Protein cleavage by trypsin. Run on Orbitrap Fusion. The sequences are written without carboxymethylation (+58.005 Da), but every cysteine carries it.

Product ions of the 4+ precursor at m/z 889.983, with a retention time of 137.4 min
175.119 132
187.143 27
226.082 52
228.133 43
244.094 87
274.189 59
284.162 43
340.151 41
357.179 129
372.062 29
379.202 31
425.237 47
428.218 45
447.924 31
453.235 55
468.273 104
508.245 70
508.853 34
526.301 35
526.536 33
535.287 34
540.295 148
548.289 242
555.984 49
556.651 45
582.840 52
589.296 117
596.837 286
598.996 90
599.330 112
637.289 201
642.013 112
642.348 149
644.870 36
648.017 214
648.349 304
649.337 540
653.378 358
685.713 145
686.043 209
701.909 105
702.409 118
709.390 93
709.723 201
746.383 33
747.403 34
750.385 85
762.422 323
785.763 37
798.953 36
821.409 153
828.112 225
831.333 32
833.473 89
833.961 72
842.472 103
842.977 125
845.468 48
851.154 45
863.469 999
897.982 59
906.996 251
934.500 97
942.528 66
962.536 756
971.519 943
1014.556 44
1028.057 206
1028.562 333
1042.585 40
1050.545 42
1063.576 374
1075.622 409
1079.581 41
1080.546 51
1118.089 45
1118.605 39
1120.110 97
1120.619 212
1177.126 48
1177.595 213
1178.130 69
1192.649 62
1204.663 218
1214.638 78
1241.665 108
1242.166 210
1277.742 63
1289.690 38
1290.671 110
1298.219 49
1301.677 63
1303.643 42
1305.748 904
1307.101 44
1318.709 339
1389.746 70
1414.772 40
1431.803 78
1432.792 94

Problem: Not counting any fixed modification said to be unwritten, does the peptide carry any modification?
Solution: None to report.

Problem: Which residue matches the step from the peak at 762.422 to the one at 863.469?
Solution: Peak-to-peak difference 101.047; matches threonine (T), residue mass 101.048.

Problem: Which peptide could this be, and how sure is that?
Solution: VNTFRPQVHLLPPPSEELALNELVTLTCLVR
Estimated confidence: 99%

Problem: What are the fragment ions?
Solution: {"175.119": "y1", "226.082": "internal NE-H2O", "228.133": "internal QV", "244.094": "internal NE", "274.189": "y2", "357.179": "internal LNE", "379.202": "internal PPPS", "428.218": "internal ALNE", "468.273": "b12^3", "508.245": "internal PPPSE", "540.295": "b9^2", "548.289": "y4", "596.837": "b10^2", "637.289": "internal PPPSEE", "644.870": "b11-NH3^2", "648.017": "b17^3", "648.349": "b17^3 13C", "649.337": "y5", "653.378": "b11^2", "685.713": "b18^3", "686.043": "b18^3 13C", "701.909": "b12^2", "702.409": "b12^2 13C", "709.390": "b19^3", "709.723": "b19^3 13C", "762.422": "y6", "798.953": "b14^2", "828.112": "b22^3", "833.473": "b15-H2O^2", "833.961": "b15-NH3^2", "842.472": "b15^2", "842.977": "b15^2 13C", "845.468": "y7-H2O", "863.469": "y7", "897.982": "b16-H2O^2", "906.996": "b16^2", "942.528": "b8", "962.536": "y8", "971.519": "b17^2", "1028.057": "b18^2", "1028.562": "b18^2 13C", "1063.576": "b19^2", "1075.622": "y9", "1079.581": "b9", "1118.089": "y20-NH3^2", "1120.110": "b20^2", "1120.619": "b20^2 13C", "1204.663": "y10", "1241.665": "b22^2", "1242.166": "b22^2 13C", "1289.690": "b23-NH3^2", "1298.219": "b23^2", "1301.677": "y11-NH3", "1305.748": "b11", "1318.709": "y11", "1389.746": "b25-NH3^2", "1414.772": "y12-NH3", "1431.803": "y12"}

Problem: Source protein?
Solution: IgM (A0A480QMR6), residues 251 to 281 (other genes whose proteins hold it: 3).

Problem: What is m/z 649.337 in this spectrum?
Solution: For m/z 649.337, the assignment is y5: the last 5 residues (TCLVR), charge 1+.